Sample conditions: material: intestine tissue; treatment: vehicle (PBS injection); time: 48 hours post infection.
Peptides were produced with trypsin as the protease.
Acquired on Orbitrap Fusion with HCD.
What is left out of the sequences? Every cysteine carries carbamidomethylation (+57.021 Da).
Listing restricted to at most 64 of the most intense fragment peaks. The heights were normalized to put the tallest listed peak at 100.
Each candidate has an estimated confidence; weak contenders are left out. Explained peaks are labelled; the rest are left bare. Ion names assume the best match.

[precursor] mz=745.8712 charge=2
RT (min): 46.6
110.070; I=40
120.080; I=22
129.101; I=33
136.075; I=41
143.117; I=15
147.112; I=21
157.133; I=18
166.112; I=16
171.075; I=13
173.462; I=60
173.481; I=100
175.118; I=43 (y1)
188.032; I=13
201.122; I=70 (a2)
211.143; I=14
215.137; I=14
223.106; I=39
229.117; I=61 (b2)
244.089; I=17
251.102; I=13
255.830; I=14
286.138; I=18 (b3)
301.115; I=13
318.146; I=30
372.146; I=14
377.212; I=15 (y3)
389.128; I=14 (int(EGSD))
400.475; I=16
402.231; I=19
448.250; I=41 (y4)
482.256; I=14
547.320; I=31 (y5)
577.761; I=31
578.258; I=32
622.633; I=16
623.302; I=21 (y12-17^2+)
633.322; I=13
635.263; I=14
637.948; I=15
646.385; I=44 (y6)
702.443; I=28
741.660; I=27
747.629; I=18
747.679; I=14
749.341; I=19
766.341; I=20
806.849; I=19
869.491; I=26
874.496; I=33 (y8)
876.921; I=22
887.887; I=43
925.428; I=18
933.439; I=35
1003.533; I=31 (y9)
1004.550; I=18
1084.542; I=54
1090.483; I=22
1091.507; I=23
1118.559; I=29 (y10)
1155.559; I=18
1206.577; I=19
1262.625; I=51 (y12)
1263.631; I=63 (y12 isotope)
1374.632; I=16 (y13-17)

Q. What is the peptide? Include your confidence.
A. VEGSDEEVVVATTR
Assignment confidence: almost certain
Next best: n/a

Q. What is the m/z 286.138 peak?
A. The identity of the m/z 286.138 peak is b3: the first 3 residues (VEG), charge 1+.

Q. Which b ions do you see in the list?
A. b2 and b3.

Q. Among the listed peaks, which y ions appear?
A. y1, y3, y4, y5, y6, y8, y9, y10 and y12.

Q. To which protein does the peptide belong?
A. Valine--tRNA ligase (H4Q32_017701, A0ABQ8LXF1), residues 519 to 532 (not unique: other genes encoding it, 1).